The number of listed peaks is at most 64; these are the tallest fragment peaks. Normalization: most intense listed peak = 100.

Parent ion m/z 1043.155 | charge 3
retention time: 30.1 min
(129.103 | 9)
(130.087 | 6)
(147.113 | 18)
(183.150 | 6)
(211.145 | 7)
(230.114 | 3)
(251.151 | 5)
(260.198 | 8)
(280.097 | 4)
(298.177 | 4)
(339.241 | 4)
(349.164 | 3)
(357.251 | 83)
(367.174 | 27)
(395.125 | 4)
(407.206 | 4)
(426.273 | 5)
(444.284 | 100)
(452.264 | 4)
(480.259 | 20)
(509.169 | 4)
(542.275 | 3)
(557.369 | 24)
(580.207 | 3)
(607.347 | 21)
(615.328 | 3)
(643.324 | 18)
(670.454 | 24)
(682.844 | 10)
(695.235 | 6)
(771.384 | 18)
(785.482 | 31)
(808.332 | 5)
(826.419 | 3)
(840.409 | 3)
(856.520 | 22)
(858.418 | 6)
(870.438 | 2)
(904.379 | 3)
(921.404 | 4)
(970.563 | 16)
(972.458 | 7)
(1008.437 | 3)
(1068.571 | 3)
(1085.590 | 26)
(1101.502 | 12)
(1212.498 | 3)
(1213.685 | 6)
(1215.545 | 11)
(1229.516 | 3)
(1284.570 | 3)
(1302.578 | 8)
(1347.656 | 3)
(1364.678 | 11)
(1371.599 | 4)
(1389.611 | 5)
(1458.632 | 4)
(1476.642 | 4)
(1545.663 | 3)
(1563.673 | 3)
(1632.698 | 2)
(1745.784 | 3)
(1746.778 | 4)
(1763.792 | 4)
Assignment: TQHLYQSNENSSSSSIC[Trioxidation]KDNADLLSPLK - 55%; alternatively something unlisted - 45%
Neutral mass: 3126.443 Da
Labelled peaks:
* 147.113 = y1
* 260.198 = y2
* 357.251 = y3
* 444.284 = y4
* 557.369 = y5
* 670.454 = y6
* 785.482 = y7
* 856.520 = y8
* 970.563 = y9
* 1085.590 = y10
* 1213.685 = y11
* 607.347 = y11²⁺
* 1364.678 = y12
* 682.844 = y12²⁺
* 826.419 = y15²⁺
* 230.114 = b2
* 367.174 = b3
* 480.259 = b4
* 643.324 = b5
* 771.384 = b6
* 858.418 = b7
* 972.458 = b8
* 1101.502 = b9
* 1215.545 = b10
* 1302.578 = b11
* 1389.611 = b12
* 1476.642 = b13
* 1563.673 = b14
* 1763.792 = b16
* 1229.516 = b22²⁺
* 129.103 = y1-H2O
* 130.087 = y1-NH3
* 339.241 = y3-H2O
* 426.273 = y4-H2O
* 1068.571 = y10-NH3
* 1347.656 = y12-NH3
* 349.164 = b3-H2O
* 840.409 = b7-H2O
* 1284.570 = b11-H2O
* 1371.599 = b12-H2O
* 1458.632 = b13-H2O
* 1545.663 = b14-H2O
* 1632.698 = b15-H2O
* 1745.784 = b16-H2O
* 1746.778 = b16-NH3
* 452.264 = a4
* 615.328 = a5
* 183.150 = internal PL-CO
* 211.145 = internal PL
* 251.151 = internal HL
* 280.097 = internal C[Trioxidation]K
* 298.177 = internal LSP
* 395.125 = internal C[Trioxidation]KD
* 509.169 = internal C[Trioxidation]KDN
* 542.275 = internal QHLY

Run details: Sampled organism(s): Homo sapiens. Recorded for this sample: strain: HEK293T; material: cells, anti-FLAG immunoprecipitate (SETD5 gel band); genotype: Flag-SETD5 and OGT overexpression; treatment: Thiamet-G (OGA inhibitor); extract: anti-FLAG immunoprecipitation, in-gel tryptic digest. Proteins were proteolysed with trypsin. The peptide ions were fragmented by HCD; the mass spectrometer was Orbitrap Fusion Lumos.